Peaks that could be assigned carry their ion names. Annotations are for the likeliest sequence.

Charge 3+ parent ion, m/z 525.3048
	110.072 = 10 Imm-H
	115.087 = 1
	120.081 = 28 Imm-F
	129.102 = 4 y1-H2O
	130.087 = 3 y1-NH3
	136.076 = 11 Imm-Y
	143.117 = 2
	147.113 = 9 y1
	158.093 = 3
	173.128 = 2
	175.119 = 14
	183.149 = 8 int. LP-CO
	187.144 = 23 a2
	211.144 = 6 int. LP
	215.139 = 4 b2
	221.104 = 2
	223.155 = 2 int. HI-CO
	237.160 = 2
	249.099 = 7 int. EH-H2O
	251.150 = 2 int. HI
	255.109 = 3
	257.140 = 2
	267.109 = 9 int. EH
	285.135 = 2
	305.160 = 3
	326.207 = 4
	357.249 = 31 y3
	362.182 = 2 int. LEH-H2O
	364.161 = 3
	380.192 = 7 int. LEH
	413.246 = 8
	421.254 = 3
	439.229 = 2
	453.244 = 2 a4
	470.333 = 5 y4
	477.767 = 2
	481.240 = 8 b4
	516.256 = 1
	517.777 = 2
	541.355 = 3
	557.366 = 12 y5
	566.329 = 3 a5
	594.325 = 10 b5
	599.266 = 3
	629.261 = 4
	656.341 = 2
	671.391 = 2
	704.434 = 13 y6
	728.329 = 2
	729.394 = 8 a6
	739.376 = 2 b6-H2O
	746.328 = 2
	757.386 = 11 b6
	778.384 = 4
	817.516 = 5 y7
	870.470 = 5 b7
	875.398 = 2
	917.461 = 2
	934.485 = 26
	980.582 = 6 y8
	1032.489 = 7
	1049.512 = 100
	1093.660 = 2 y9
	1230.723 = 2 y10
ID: TLEHIYLFSLPIK (99%)
Molecular formula: C77H120N16O19 | Monoisotopic mass: 1572.8916 Da | Precursor mass error: +0.6 ppm | Matched intensity: 54% | Cleavages seen: 10 of 12 | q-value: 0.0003 | From protein: Small ribosomal subunit protein uS5 (NEMVEDRAFT_v1g178799, A7RJJ7) | Residues: 61-73 | Protein's organism: Nematostella vectensis | Precursor neutral mass: 1572.893 Da | Order not fixed by the main ion series: T1-L2, P11-I12

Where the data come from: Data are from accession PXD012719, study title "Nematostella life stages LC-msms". The sample comes from Nematostella vectensis. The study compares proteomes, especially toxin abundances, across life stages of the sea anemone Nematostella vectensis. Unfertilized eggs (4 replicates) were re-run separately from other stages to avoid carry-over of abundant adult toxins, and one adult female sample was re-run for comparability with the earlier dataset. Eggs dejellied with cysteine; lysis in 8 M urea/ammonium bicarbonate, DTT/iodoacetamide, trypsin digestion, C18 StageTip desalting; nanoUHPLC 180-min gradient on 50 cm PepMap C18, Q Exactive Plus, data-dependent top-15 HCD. Digestion was done with trypsin. The peak lists were processed by MaxQuant, which moves fragments of known charge to their 1+ m/z.